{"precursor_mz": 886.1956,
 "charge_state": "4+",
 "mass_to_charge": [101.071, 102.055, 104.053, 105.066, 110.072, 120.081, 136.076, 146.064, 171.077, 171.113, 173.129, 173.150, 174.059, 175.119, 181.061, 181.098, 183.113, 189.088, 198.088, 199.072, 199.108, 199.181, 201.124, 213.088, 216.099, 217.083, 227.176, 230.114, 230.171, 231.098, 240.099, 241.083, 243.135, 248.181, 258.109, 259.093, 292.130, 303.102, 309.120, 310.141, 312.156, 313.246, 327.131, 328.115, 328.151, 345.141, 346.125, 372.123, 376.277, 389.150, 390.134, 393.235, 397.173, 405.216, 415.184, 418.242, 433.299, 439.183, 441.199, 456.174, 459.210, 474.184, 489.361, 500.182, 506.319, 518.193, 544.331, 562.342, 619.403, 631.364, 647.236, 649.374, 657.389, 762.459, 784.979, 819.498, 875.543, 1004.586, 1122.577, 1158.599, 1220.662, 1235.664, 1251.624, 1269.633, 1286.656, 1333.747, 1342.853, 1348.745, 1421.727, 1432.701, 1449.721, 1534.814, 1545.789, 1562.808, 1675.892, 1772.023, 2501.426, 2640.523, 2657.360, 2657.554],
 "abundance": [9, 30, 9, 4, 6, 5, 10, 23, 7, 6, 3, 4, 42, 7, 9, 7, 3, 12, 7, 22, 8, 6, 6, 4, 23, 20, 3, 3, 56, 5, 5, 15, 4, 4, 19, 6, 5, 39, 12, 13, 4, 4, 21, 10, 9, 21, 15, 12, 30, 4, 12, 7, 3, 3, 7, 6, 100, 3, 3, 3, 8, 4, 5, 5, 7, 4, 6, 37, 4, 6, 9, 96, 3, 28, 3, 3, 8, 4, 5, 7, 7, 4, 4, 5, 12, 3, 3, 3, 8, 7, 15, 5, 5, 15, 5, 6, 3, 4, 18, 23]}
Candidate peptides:
- [Acetyl]-MESQEPTESSQNGK[TMT6plex]QYIISEELISEGK[TMT6plex] (prob. 0.99)
Modifications: acetylation on the N-terminus, a TMT 6/10/11-plex tag on K14 and a TMT 6/10/11-plex tag on K27 | Molecular formula: C145[13C]8H247N35[15N]2O56S | Calculated monoisotopic mass: 3540.7547 Da | Error: -0.4 ppm | Intensity explained: 76% | Cleavages seen: 14 of 26 | Protein's organism: Homo sapiens | Measured neutral mass: 3540.753 Da
Peaks accounted for: y2 = 433.299, y4 = 649.374, whole tag = 230.171, b1 = 174.059, b2 = 303.102, y3 = 562.342, immonium E = 102.055, y1 = 376.277, y5 = 762.459, a1 = 146.064, int SQ = 216.099, int ES-H2O = 199.072, int ESQ-H2O = 327.131, int ESQ = 345.141, int ES = 217.083, int QE = 258.109, int SEE = 346.125, int EE-H2O = 241.083, int EPT-H2O = 310.141, b3 = 390.134, b3-H2O = 372.123, int ES-CO = 189.088, immonium Y = 136.076, int SEE-H2O = 328.115, immonium Q = 101.071, b5 = 647.236, immonium M = 104.053, int EPT = 328.151, int PT = 199.108, y6 = 875.543, int ISEE = 459.210, int PT-H2O = 181.098, y9 = 1220.662, int PTES = 415.184, int SQ-H2O = 198.088, int EE = 259.093, int PT-CO = 171.113, y3-H2O = 544.331, y4-H2O = 631.364, int IS = 201.124, int II-CO = 199.181, int QY = 292.130, b4-H2O = 500.182, int QE-H2O = 240.099, int TE = 231.098, int EL = 243.135, y7 = 1004.586, int ESQE = 474.184, int TE-H2O = 213.088, b4 = 518.193, int II = 227.176, int QNGK[TMT6plex] = 657.389, int IS-H2O = 183.113, int QYI = 405.216, int QE-CO = 230.114, y10 = 1333.747, int IS-CO = 173.129

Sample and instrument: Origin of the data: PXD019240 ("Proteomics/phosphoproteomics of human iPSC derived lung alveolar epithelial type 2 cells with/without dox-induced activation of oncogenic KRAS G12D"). In terms of species, the sample is from Homo sapiens. Sample conditions: strain: iPSC line with NKX2-1 GFP and SFTPC tdTomato reporters; material: iPSC-derived alveolar epithelial type 2 cells; genotype: doxycycline-inducible KRAS G12D in AAVS1; extract: whole proteome; tmt mix: doxycycline vs vehicle. The proteins were cleaved with trypsin. The measurements were made on Q Exactive HF-X. Where isotope peaks gave a fragment's charge, it was converted to its singly charged m/z.